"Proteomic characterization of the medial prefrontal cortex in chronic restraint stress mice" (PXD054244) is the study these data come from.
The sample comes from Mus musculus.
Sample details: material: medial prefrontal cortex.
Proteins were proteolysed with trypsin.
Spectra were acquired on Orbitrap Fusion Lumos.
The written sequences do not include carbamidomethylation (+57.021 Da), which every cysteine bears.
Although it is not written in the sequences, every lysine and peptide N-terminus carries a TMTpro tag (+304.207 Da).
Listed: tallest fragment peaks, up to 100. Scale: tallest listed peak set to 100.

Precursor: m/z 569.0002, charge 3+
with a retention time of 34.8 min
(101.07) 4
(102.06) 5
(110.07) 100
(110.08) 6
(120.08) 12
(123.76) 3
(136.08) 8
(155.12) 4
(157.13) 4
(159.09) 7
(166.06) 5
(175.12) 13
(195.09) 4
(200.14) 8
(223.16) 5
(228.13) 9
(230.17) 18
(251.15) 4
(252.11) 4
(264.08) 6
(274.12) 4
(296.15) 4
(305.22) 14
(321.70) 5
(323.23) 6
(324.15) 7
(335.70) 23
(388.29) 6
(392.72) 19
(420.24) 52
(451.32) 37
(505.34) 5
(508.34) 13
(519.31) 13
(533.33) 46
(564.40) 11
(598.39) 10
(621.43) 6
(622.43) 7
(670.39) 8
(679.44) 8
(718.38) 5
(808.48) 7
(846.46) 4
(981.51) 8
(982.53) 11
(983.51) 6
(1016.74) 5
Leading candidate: DIHNLEDIK - 99%
PTMs: only the fixed ones
Monoisotopic mass: 1703.9703 Da
Explained intensity: 63%
Backbone bonds with an ion: 8 of 8
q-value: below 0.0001
Protein match: Laminin subunit gamma-1 (Lamc1, P02468)
Residues: 1583-1591
Explained peaks: 451.32 (y1), 564.40 (y2), 679.44 (y3), 808.48 (y4), 420.24 (b1), 533.33 (b2), 670.39 (b3), 335.70 (b3(2+)), 392.72 (b4(2+)), 505.34 (a2), 200.14 (NL-CO internal), 223.16 (IH-CO internal), 228.13 (NL internal), 251.15 (IH internal), 252.11 (HN internal), 102.06 (imm(E)), 110.07 (imm(H)), 305.22 (cleaved tag)